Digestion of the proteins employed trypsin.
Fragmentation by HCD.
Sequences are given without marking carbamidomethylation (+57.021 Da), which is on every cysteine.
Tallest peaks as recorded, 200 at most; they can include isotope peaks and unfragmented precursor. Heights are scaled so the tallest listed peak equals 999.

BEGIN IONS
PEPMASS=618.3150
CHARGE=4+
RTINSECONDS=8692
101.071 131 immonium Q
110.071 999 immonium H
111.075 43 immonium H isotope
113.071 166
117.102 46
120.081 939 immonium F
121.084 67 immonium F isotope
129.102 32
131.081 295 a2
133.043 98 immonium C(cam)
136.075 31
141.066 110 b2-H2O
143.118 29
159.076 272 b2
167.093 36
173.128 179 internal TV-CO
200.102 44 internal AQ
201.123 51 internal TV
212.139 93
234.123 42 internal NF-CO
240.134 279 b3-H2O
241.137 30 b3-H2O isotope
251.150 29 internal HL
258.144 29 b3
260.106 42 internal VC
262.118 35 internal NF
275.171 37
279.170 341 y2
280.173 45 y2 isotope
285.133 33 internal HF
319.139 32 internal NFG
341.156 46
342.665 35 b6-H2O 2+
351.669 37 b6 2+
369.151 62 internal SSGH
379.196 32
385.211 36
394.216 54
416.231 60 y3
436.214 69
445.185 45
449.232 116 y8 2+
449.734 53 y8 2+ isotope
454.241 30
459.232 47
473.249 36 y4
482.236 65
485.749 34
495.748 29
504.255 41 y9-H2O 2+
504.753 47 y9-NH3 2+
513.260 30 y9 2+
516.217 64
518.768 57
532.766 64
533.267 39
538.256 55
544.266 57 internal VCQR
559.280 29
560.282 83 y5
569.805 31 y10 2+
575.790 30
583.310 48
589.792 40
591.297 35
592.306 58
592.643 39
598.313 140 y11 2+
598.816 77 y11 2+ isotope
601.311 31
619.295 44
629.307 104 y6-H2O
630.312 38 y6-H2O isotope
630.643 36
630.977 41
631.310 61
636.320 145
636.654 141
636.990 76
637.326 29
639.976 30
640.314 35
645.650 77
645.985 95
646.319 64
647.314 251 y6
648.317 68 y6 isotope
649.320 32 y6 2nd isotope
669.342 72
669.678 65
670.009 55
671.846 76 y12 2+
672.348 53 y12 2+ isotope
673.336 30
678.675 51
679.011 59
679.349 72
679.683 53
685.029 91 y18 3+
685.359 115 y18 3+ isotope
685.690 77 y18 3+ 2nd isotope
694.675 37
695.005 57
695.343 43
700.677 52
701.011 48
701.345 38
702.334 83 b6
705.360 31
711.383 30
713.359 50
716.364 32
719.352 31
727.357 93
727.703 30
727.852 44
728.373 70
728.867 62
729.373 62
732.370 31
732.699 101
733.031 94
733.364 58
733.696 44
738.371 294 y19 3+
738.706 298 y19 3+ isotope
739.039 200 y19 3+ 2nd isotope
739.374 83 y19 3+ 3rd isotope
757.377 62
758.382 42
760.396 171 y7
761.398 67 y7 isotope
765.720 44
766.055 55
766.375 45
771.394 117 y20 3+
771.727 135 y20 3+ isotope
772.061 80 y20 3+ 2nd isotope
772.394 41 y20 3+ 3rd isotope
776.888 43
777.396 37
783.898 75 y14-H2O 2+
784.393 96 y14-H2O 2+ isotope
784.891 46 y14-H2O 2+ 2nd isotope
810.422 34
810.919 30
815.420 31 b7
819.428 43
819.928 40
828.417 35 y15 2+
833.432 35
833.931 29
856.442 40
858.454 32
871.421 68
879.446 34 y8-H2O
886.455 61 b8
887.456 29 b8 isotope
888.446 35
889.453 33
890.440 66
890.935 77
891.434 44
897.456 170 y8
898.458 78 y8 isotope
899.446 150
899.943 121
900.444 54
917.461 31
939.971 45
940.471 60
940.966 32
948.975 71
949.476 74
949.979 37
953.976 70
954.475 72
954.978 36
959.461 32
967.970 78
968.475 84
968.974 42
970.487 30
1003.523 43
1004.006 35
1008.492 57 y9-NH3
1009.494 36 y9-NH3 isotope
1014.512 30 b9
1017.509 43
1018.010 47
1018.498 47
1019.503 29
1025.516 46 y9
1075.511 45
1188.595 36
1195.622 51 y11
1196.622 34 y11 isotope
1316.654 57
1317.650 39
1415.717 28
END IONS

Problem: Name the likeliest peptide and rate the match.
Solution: {"GTVCQRIAQNFGLQHLSSGHFL": "almost certain"}

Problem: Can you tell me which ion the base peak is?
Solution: The ion at m/z 110.071 is immonium H, corresponding to the immonium ion of histidine.

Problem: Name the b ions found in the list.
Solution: b2, b3, b6, b7, b8 and b9.